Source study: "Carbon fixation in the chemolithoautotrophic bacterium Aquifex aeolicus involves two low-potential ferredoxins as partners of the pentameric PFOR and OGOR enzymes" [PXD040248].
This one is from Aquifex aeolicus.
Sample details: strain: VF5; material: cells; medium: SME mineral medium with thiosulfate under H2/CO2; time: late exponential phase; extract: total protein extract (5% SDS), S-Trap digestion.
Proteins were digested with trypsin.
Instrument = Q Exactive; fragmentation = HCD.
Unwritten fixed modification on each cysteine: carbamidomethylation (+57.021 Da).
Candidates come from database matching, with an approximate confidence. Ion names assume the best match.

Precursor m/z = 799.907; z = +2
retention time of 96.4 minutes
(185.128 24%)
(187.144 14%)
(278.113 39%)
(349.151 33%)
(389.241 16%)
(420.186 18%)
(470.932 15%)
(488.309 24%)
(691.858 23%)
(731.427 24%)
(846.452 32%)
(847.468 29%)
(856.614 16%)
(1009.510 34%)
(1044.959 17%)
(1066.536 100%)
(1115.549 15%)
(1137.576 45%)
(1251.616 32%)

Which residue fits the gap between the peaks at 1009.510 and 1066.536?
Gap of 57.026 observed, consistent with residue mass 57.021 for glycine (G).

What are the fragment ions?
389.241: y3, 488.309: y4, 731.427: y7, 846.452: y8, 1009.510: y9, 1066.536: y10, 1137.576: y11, 1251.616: y12, 185.128: b2, 278.113: internal-YN, 349.151: internal-AYN, 420.186: internal-AYNA

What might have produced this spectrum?
IAYNAGYDGSVVLEK
ID confidence: 0.99
Competing matches: none found

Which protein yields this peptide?
Chaperonin GroEL (groEL, O67943), residues 454 to 468.

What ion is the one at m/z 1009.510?
The ion observed at m/z 1009.510 is y9. It represents the last 9 residues (YDGSVVLEK), charge 1+.

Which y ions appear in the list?
y3, y4, y7, y8, y9, y10, y11 and y12.

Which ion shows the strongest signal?
You are looking at y10 at m/z 1066.536, which corresponds to the last 10 residues (GYDGSVVLEK), charge 1+.